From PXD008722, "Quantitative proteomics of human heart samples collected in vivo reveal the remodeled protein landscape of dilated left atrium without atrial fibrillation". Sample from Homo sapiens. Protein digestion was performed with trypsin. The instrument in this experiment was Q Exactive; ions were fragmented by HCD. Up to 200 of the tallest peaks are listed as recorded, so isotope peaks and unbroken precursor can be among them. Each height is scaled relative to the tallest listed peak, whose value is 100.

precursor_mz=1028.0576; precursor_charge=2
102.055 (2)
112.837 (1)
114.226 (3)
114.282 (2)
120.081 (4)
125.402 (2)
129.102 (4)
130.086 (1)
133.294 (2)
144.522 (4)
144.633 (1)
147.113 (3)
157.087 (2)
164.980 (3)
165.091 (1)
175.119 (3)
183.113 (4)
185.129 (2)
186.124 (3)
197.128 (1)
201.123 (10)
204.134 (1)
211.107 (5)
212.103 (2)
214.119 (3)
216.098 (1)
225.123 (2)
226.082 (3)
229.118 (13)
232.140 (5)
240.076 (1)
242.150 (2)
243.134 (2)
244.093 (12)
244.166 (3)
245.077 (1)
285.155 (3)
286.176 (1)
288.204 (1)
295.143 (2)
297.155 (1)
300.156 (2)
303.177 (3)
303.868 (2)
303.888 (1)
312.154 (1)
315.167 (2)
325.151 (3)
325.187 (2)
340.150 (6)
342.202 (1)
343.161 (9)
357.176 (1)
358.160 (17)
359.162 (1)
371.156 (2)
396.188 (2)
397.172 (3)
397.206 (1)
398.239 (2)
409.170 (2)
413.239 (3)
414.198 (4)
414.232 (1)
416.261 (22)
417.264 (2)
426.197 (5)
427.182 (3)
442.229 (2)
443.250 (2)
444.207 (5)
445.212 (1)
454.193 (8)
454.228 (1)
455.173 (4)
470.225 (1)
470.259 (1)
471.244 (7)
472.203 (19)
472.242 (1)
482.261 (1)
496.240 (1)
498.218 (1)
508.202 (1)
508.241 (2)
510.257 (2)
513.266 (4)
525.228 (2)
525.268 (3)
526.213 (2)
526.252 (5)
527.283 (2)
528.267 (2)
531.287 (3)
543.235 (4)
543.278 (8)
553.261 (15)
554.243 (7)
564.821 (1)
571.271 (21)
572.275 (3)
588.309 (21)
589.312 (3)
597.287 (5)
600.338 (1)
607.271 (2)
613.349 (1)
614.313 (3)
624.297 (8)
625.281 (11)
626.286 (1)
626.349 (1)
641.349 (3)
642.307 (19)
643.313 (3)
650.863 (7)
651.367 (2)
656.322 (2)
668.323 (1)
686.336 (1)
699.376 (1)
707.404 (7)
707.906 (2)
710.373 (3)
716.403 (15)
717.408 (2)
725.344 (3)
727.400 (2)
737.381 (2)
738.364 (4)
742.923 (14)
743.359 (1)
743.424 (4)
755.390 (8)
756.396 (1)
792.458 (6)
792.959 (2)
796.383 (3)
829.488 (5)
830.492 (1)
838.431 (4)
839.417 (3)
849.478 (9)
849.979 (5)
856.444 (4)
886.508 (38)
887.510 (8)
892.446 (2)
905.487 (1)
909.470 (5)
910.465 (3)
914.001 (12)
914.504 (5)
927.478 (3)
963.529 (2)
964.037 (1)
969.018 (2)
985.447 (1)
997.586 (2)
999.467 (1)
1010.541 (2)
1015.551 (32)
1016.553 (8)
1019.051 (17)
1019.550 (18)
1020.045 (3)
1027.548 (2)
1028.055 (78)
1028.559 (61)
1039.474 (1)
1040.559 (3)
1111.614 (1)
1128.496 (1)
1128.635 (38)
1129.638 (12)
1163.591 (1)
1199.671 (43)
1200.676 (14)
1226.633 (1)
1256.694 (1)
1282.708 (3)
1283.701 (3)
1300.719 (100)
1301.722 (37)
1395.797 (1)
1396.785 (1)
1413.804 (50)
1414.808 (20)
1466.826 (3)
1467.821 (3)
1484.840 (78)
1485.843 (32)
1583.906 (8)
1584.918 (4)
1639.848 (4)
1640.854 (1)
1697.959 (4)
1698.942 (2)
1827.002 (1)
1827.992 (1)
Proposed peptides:
1) EVENVAITALEGLKGDLAGR | 0.99
Modifications: none
Molecular formula: C88H151N25O31
Theoretical neutral mass: 2054.1008 Da
Matched intensity: 88%
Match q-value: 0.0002
Precursor neutral mass: 2054.101 Da
Order not shown by the fragments: none
Fragment assignments:
m/z 175.119: y1
m/z 232.140: y2
m/z 303.177: y3
m/z 416.261: y4
m/z 531.287: y5
m/z 588.309: y6
m/z 716.403: y7
m/z 829.488: y8
m/z 886.508: y9
m/z 1015.551: y10
m/z 1128.635: y11
m/z 564.821: y11++
m/z 1199.671: y12
m/z 600.338: y12++
m/z 1300.719: y13
m/z 650.863: y13++
m/z 1413.804: y14
m/z 707.404: y14++
m/z 1484.840: y15
m/z 742.923: y15++
m/z 1583.906: y16
m/z 792.458: y16++
m/z 1697.959: y17
m/z 849.478: y17++
m/z 1827.002: y18
m/z 914.001: y18++
m/z 963.529: y19++
m/z 229.118: b2
m/z 358.160: b3
m/z 472.203: b4
m/z 571.271: b5
m/z 642.307: b6
m/z 755.390: b7
m/z 856.444: b8
m/z 927.478: b9
m/z 1040.559: b10
m/z 1226.633: b12
m/z 1639.848: b16
m/z 699.376: y7-NH3
m/z 1111.614: y11-NH3
m/z 1282.708: y13-H2O
m/z 1395.797: y14-H2O
m/z 1396.785: y14-NH3
m/z 1466.826: y15-H2O
m/z 905.487: y18-NH3++
m/z 211.107: b2-H2O
m/z 340.150: b3-H2O
m/z 454.193: b4-H2O
m/z 455.173: b4-NH3
m/z 553.261: b5-H2O
m/z 554.243: b5-NH3
m/z 624.297: b6-H2O
m/z 625.281: b6-NH3
m/z 737.381: b7-H2O
m/z 738.364: b7-NH3
m/z 838.431: b8-H2O
m/z 839.417: b8-NH3
m/z 909.470: b9-H2O
m/z 102.055: a1
m/z 201.123: a2
m/z 444.207: a4
m/z 543.278: a5
m/z 614.313: a6
m/z 727.400: a7
m/z 1019.051: p-H2O++
m/z 1028.055: p++
m/z 185.129: internal-AI
m/z 186.124: internal-KG
m/z 214.119: internal-NV
m/z 216.098: internal-EN-CO
m/z 225.123: internal-LE-H2O
m/z 226.082: internal-EN-H2O
m/z 242.150: internal-LAG
m/z 243.134: internal-LE
m/z 244.093: internal-EN
m/z 285.155: internal-NVA
m/z 286.176: internal-AIT
m/z 300.156: internal-LEG
m/z 325.151: internal-VEN-H2O
m/z 343.161: internal-VEN
m/z 357.176: internal-GDLA
m/z 398.239: internal-NVAI
m/z 413.239: internal-LEGL
m/z 414.198: internal-ENVA
m/z 414.232: internal-LKGD
m/z 442.229: internal-VENV
m/z 359.162: b3 isotope
m/z 417.264: y4 isotope
m/z 445.212: a4 isotope
m/z 572.275: b5 isotope
m/z 589.312: y6 isotope
m/z 626.286: b6-NH3 isotope
m/z 643.313: b6 isotope
m/z 651.367: y13++ isotope
m/z 707.906: y14++ isotope
m/z 717.408: y7 isotope
m/z 743.424: y15++ isotope
m/z 756.396: b7 isotope
m/z 792.959: y16++ isotope
m/z 830.492: y8 isotope
m/z 849.979: y17++ isotope
m/z 887.510: y9 isotope
m/z 914.504: y18++ isotope
m/z 964.037: y19++ isotope
m/z 1016.553: y10 isotope
m/z 1019.550: p-H2O++ isotope
m/z 1020.045: p-H2O++ 2nd isotope
m/z 1028.559: p++ isotope
m/z 1129.638: y11 isotope
m/z 1200.676: y12 isotope
m/z 1283.701: y13-H2O isotope
m/z 1301.722: y13 isotope
m/z 1414.808: y14 isotope
m/z 1467.821: y15-H2O isotope
m/z 1485.843: y15 isotope
m/z 1584.918: y16 isotope
m/z 1640.854: b16 isotope
m/z 1827.992: y18 isotope